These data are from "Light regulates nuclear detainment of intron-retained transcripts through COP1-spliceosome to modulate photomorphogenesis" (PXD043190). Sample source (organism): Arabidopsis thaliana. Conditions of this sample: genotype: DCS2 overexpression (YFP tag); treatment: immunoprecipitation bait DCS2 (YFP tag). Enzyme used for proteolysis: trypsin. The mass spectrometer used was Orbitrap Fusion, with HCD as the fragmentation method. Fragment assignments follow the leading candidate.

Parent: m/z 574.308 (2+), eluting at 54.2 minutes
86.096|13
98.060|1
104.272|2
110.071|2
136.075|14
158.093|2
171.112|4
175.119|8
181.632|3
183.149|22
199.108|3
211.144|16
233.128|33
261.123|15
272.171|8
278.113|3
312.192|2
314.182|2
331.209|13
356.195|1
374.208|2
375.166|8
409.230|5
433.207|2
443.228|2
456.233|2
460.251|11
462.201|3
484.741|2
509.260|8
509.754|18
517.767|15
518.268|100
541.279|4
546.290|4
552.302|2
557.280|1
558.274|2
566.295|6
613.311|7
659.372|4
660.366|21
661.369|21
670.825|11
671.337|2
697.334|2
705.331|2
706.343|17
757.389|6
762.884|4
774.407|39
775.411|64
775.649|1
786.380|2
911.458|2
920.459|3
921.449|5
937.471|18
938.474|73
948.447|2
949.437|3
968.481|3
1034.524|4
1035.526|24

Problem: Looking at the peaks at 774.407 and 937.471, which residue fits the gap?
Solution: Between the peaks lies a gap of 163.064, matching tyrosine (Y), for which the residue mass is 163.063.

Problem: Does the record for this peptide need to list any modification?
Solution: No.

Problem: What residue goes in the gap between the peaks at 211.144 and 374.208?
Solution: They sit 163.064 apart, and that matches tyrosine (Y) (residue mass 163.063).

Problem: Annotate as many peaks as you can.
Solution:
175.119  y1 +R
331.209  y3 +GV
460.251  y4 +E
660.366  y6 +SI
774.407  y7 +N
937.471  y8 +Y
1034.524  y9 +P
517.767  y9^2
211.144  b2 +LP
374.208  b3 +Y
158.093  y1-NH3
314.182  y3-NH3
443.228  y4-NH3
757.389  y7-NH3
356.195  b3-H2O
671.337  b6-NH3
183.149  a2
375.166  int PYN
462.201  int PYNS
86.096  imm(L/I)
136.075  imm(Y)

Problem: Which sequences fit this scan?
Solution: LPYNSIEGVR, 99%

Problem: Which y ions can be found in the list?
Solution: y1, y3, y4, y6, y7, y8 and y9.